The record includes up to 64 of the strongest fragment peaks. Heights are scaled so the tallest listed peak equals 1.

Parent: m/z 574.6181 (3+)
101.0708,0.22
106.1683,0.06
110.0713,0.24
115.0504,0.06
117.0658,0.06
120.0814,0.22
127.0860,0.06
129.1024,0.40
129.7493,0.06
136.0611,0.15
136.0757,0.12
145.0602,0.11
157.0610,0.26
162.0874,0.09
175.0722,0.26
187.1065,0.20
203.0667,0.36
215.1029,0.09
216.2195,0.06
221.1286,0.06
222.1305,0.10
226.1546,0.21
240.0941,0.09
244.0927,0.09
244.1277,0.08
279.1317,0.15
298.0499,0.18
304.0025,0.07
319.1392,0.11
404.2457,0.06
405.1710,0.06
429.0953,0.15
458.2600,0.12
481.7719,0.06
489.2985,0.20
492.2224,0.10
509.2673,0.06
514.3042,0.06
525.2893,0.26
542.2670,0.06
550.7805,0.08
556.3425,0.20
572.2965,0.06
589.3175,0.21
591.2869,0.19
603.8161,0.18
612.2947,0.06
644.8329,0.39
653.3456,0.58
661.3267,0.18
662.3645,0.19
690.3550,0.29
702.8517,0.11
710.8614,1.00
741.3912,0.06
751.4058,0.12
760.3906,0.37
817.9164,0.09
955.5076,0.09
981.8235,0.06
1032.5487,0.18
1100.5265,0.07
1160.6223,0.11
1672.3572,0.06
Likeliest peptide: SDVDQQSSSSRLRSAV (good)
Modifications: none
Chemical formula: C67H116N24O29
Calculated mass: 1720.8340 Da
Mass error: -0.9 ppm
Explained intensity: 39%
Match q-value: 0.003
Organism: Homo sapiens
Fragment assignments: y13^2 (710.86); y12^2 (653.35); y12-17^2 (644.83); y14^2 (760.39); b2 (203.07); a2 (175.07); y10^2 (525.29); imm(Q) (101.07); y11^2 (589.32); y10-17 (1032.55); y15^2 (817.92); y9^2 (481.77)

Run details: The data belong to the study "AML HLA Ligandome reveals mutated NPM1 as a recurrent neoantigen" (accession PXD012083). Taxonomy: Homo sapiens. Conditions of this sample: material: peripheral blood mononuclear cells; clinical group: acute myeloid leukemia; extract: HLA-bound peptides (immunoprecipitation). Undigested sample; no protease applied. The peptide ions were fragmented by HCD.